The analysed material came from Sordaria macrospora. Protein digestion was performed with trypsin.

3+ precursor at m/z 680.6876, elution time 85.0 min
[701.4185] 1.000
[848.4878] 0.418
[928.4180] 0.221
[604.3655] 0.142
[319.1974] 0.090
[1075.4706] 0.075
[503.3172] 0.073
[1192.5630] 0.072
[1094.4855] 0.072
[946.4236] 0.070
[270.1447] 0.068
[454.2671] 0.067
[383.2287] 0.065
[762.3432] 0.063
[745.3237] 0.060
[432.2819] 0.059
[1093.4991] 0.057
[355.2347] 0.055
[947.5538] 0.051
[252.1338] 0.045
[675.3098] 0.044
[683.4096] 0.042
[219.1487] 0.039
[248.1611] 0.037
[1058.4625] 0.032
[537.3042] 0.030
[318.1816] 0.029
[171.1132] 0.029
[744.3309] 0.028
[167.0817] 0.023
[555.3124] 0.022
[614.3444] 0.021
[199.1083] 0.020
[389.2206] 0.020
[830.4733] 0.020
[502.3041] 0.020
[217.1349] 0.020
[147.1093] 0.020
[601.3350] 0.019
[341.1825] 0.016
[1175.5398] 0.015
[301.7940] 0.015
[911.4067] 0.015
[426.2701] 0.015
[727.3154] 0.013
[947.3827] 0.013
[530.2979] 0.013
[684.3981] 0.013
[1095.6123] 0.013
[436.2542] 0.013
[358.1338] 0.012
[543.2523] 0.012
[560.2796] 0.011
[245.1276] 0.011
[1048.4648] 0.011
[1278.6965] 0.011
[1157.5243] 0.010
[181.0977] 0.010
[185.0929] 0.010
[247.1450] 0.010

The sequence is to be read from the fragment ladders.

The precursor ion (m/z 680.6876, charge 3+) has a neutral mass of 2039.041 Da.

y series, C-terminal residue first, counted from water plus a proton (19.018):
y2 248.1611: +229.1433 = perhaps K + T (order unknown)
y3 319.1974: +71.0363 = A
y4 432.2819: +113.0845 = L/I
y5 503.3172: +71.0353 = A
y6 604.3655: +101.0483 = T
y7 701.4185: +97.0530 = P
y8 848.4878: +147.0693 = F
y9 947.5538: +99.0660 = V
y? 1278.6965: +331.1427 = an unassigned stretch
Taking the last y ion from MH+ leaves 761.35 = an unassigned stretch

b ladder, starting at 1.007 for a proton, read from the N-terminus:
b2 171.1132: +170.1059 = perhaps A + V, or G + L/I (order unknown)
b3 318.1816: +147.0684 = F
b4 389.2206: +71.0390 = A
b6 560.2796: +171.0590 = perhaps G + N (order unknown)
b7 675.3098: +115.0302 = D
b8 762.3432: +87.0334 = S
b10 946.4236: +184.0804 = perhaps P + S (order unknown)
b11 1093.4991: +147.0755 = F
b12 1192.5630: +99.0639 = V

Combined: <gap 170.1059>FA<gap 171.0590>DS<gap 184.0804>FVFPTALA<gap 229.1433>. These steps give only the mass of each gap. Read L as L or I.

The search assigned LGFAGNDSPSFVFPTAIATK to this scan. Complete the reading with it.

170.1059 = LG (calculated 170.106)
171.0590 = GN (calculated 171.064)
184.0804 = PS (calculated 184.085)
229.1433 = TK (calculated 229.143)
Its calculated mass is 2039.036 Da, and the precursor gives 2039.041.

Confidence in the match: secure, 99%
Ion assignments: SP-H2O internal (167.0817); b(2) (171.1132); PT-H2O internal (181.0977); SP internal (185.0929); PT internal (199.1083); FP-CO internal (217.1349); FV-CO internal (219.1487); FP internal (245.1276); FV internal (247.1450); y(2) (248.1611); PTA-H2O internal (252.1338); PTA internal (270.1447); b(3) (318.1816); y(3) (319.1974); AGND internal (358.1338); PTAI internal (383.2287); b(4) (389.2206); y(4) (432.2819); PTAIA internal (454.2671); y(5) (503.3172); b(6)-NH3 (543.2523); PTAIAT internal (555.3124); b(6) (560.2796); y(6) (604.3655); b(7) (675.3098); y(7)-H2O (683.4096); y(7)-NH3 (684.3981); y(7) (701.4185); b(8)-H2O (744.3309); b(8)-NH3 (745.3237); b(8) (762.3432); y(8)-H2O (830.4733); y(8) (848.4878); b(10)-H2O (928.4180); b(10) (946.4236); y(9) (947.5538); b(11)-H2O (1075.4706); b(11) (1093.4991); b(12)-NH3 (1175.5398); b(12) (1192.5630); y(12) (1278.6965)